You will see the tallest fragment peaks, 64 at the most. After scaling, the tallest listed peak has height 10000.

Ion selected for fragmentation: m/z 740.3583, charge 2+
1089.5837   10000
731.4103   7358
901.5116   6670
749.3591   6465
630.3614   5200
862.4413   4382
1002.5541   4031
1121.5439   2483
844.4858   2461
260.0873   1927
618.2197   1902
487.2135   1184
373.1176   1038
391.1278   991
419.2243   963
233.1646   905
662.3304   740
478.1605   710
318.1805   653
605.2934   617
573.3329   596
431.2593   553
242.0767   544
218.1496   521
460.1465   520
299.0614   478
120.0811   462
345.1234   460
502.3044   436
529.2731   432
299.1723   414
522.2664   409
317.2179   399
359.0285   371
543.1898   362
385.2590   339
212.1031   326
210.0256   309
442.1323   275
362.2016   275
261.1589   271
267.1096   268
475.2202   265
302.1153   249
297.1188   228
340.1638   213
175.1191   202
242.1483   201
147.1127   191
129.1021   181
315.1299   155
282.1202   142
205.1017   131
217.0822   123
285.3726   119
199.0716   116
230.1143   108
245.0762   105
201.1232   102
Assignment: (carb)-DTMSTGLTGAANVAK
Match probability: 0.80
Measured neutral mass: 1478.702 Da
Peak labels: y1-H2O+ at 129.1021 | y1+ at 147.1127 | y2-NH3+ at 201.1232 | TGA-H2O internal at 212.1031 | y2+ at 218.1496 | TGA internal at 230.1143 | b2-H2O+ at 242.0767 | b2+ at 260.0873 | y3+ at 317.2179 | b3-H2O+ at 373.1176 | b3+ at 391.1278 | y4+ at 431.2593 | b4-H2O+ at 460.1465 | b4+ at 478.1605 | y5+ at 502.3044 | y6+ at 573.3329 | b6-H2O+ at 618.2197 | y7+ at 630.3614 | y8+ at 731.4103 | y9+ at 844.4858 | y10+ at 901.5116 | y11+ at 1002.5541 | y12+ at 1089.5837

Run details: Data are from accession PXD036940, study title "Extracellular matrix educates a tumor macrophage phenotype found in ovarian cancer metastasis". organism=Homo sapiens. Sample conditions: clinical group: ovarian cancer metastasis; extract: ECM enrichment, urea solubilization, trypsin digest. Cleaved with trypsin. Tandem mass spectra were obtained on Q Exactive.